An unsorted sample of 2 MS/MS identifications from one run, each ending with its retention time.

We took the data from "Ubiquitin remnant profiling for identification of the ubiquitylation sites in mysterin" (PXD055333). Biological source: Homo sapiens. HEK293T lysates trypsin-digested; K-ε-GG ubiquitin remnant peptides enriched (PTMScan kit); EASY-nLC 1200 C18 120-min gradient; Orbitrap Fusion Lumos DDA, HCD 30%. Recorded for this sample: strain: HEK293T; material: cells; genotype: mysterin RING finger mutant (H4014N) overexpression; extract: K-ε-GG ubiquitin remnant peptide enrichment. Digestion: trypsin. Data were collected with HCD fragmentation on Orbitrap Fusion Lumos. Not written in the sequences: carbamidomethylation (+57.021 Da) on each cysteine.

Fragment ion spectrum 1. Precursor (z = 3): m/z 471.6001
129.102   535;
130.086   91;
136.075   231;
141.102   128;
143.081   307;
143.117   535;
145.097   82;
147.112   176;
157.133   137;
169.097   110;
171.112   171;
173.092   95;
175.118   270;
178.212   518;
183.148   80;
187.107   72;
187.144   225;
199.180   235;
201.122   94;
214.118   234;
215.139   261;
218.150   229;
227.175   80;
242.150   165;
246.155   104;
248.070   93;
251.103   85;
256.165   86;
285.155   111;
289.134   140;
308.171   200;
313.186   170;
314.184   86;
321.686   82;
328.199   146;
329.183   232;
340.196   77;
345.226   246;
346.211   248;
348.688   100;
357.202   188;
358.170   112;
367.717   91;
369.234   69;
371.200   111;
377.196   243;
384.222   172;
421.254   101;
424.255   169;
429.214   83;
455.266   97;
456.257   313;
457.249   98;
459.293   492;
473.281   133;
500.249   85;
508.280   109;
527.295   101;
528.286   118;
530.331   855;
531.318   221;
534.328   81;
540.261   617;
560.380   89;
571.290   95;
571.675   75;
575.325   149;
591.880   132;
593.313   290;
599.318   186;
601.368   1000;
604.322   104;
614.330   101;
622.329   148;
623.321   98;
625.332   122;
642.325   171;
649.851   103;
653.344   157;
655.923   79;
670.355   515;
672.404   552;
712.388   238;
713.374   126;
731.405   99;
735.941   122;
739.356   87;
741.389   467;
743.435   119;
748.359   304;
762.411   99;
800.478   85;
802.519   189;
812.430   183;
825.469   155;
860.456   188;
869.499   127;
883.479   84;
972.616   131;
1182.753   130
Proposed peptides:
#1 VDK(gg)AAAAAAALQAK - 0.99
What each peak is: y1-H2O+ (129.102) | y1-NH3+ (130.086) | y1+ (147.112) | a2+ (187.107) | y2-NH3+ (201.122) | int(AAA) (214.118) | y2+ (218.150) | int(AAL) (256.165) | int(AAAA) (285.155) | int(ALQ) (313.186) | y7-NH3++ (328.199) | y3-NH3+ (329.183) | y3+ (346.211) | b7++ (371.200) | int(K(gg)AAA) (456.257) | b3+ (457.249) | y4+ (459.293) | int(DK(gg)AA) (500.249) | b4+ (528.286) | y5+ (530.331) | b5+ (599.318) | y6+ (601.368) | b13-NH3++ (625.332) | b6+ (670.355) | y7+ (672.404) | b7+ (741.389) | y8+ (743.435) | b8+ (812.430) | b9+ (883.479)
tR = 51.5 min

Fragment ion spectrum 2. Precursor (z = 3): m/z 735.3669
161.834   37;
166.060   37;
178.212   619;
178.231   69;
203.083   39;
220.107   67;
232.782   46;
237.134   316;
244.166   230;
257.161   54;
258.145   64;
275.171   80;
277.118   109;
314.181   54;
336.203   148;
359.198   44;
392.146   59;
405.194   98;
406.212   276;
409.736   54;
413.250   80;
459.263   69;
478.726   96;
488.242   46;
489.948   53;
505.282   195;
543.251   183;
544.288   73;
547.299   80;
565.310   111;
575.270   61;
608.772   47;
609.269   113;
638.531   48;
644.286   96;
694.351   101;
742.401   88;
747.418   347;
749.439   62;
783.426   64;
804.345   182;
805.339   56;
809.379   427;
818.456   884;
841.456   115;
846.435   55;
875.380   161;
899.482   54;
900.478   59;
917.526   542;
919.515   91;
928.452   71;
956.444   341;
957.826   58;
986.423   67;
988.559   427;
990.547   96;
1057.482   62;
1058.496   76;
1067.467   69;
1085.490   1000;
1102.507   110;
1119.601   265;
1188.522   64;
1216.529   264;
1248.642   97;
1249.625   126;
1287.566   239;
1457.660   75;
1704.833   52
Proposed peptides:
#1 VHVTQEDFEMAVAK(gg)VMQK - 0.99
What each peak is: int(MA) (203.083) | b2+ (237.134) | y2-H2O+ (257.161) | y2-NH3+ (258.145) | y2+ (275.171) | int(FE) (277.118) | int(AK(gg)) (314.181) | b3+ (336.203) | int(EDF) (392.146) | b7++ (405.194) | y3+ (406.212) | y6++ (409.736) | int(VAK(gg)) (413.250) | y7++ (459.263) | b8++ (478.726) | y4+ (505.282) | b9++ (543.251) | int(AK(gg)VM) (544.288) | b5-H2O+ (547.299) | b5+ (565.310) | b10++ (608.772) | b11++ (644.286) | b6+ (694.351) | y5+ (747.418) | b7+ (809.379) | y6+ (818.456) | y7+ (917.526) | a8+ (928.452) | b8+ (956.444) | y8+ (988.559) | b9+ (1085.490) | y9+ (1119.601) | b10+ (1216.529) | y10+ (1248.642) | b11+ (1287.566) | b13+ (1457.660)
tR = 77.9 min